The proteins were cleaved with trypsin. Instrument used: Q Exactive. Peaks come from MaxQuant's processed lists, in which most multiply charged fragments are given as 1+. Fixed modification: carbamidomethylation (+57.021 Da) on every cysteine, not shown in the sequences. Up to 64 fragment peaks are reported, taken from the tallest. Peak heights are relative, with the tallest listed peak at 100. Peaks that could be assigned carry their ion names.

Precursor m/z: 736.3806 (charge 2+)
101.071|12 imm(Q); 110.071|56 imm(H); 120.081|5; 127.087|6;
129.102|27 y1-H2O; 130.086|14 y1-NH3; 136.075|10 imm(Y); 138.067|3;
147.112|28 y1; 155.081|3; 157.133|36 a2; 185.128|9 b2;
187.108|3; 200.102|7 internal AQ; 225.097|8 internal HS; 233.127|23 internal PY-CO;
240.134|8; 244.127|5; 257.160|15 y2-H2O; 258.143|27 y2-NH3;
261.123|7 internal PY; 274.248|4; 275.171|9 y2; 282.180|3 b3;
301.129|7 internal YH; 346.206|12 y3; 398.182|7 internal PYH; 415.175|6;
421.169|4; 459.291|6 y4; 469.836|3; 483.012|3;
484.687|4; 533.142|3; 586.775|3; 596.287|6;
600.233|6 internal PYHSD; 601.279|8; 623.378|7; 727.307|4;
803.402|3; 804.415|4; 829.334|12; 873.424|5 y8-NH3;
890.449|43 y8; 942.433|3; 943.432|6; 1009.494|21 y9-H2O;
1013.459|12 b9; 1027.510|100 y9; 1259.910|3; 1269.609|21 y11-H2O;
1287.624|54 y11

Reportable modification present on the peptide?
The answer is no.

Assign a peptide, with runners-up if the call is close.
ALPYHSDTQLAQK (99%)

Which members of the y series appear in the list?
y1, y2, y3, y4, y8, y9 and y11.